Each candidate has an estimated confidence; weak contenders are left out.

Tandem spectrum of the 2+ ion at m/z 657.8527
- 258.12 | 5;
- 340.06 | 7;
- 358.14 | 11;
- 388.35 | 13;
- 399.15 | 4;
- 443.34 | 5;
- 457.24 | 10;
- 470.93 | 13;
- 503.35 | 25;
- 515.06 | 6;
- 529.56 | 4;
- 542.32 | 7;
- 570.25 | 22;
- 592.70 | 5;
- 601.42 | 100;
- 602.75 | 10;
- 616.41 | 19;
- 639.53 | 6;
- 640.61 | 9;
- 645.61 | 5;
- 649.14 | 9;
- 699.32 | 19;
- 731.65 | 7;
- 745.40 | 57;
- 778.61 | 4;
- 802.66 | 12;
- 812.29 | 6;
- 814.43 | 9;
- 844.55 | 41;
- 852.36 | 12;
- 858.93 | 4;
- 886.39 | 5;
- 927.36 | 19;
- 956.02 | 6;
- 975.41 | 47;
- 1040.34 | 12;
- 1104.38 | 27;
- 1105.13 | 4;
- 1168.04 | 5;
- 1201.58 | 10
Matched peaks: 388.35 is y3, 503.35 is y4, 616.41 is y5, 745.40 is y6, 844.55 is y7, 975.41 is y8, 1104.38 is y9, 1201.58 is y10, 601.42 is y10++, 340.06 is b3, 470.93 is b4, 570.25 is b5, 699.32 is b6, 812.29 is b7, 927.36 is b8, 1040.34 is b9, 258.12 is y2-NH3, 443.34 is a4, 542.32 is a5, 649.14 is p-H2O++
Likeliest peptide: LPEMVELDIQK
Probability: 99%
Alternatives: nothing close
Mods: none; Theoretical neutral mass: 1313.6901 Da; Mass error: +0.6 ppm; Backbone bonds with an ion: 9 of 10; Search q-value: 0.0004; From protein: Expressed protein (LOC_Os03g57140, Q10CF2); Taxon: Oryza sativa; Neutral mass: 1313.691 Da; Order not fixed by the main ion series: Q10-K11

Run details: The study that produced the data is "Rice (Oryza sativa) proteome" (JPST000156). The sample comes from Oryza sativa. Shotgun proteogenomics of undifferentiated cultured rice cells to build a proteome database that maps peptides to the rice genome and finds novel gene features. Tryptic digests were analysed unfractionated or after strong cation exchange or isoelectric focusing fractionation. Recorded for this sample: material: undifferentiated cultured cells; extract: tryptic digest. Digestion was done with trypsin. What were the spectra measured on? LTQ Orbitrap. The fragment scans are low resolution (about ±0.5 m/z).